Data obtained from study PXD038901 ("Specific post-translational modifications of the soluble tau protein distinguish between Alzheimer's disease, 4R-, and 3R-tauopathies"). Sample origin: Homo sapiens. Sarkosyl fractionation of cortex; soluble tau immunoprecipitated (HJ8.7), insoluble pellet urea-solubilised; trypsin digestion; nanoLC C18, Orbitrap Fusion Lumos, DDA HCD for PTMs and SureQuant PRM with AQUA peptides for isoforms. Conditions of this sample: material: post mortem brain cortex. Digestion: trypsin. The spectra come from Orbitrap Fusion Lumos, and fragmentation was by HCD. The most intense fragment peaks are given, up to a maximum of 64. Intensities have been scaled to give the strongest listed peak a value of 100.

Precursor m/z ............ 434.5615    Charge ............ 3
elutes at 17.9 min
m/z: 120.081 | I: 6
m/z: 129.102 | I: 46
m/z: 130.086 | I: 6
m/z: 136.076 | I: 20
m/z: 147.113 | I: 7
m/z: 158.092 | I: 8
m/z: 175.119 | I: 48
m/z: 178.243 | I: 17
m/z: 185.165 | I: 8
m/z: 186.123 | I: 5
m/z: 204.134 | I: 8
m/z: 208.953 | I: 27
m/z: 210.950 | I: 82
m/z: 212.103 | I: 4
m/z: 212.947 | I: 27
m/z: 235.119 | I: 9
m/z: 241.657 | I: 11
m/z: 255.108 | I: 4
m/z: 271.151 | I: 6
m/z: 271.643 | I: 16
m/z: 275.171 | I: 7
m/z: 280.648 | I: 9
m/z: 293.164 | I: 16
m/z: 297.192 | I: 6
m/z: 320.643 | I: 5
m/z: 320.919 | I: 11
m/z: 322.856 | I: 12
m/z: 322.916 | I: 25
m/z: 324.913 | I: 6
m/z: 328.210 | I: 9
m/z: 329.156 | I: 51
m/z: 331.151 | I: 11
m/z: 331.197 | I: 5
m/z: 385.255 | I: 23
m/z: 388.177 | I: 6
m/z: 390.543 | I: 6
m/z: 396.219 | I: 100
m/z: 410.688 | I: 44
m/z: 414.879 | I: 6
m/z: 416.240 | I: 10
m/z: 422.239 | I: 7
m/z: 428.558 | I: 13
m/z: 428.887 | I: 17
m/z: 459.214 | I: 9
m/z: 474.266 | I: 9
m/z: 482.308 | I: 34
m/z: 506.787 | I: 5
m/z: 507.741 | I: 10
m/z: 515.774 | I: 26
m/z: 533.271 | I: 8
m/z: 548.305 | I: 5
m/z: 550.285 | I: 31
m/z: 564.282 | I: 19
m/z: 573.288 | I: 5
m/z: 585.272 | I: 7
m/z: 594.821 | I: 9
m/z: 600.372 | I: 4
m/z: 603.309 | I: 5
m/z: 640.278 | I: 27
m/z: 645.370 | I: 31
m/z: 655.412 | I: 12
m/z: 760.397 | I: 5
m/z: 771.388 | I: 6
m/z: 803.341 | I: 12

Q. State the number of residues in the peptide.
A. It contains 11 residues.

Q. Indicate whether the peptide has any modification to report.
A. No, none.

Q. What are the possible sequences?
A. DRGGRDYPPLR
Conf.: high
Alternatives: none in contention

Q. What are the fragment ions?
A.
175.119: y(1)
385.255: y(3)
482.308: y(4)
241.657: y(4) 2+
645.370: y(5)
760.397: y(6)
515.774: y(9) 2+
396.219: y(10) 3+
329.156: b(3)
271.643: b(5) 2+
410.688: b(7) 2+
459.214: b(8) 2+
507.741: b(9) 2+
564.282: b(10) 2+
158.092: y(1)-NH3
255.108: b(2)-NH3
640.278: b(6)-NH3
320.643: b(6)-NH3 2+
803.341: b(7)-NH3
428.558: prec-H2O 3+
428.887: prec-NH3 3+
271.151: RGG internal
136.076: Imm-Y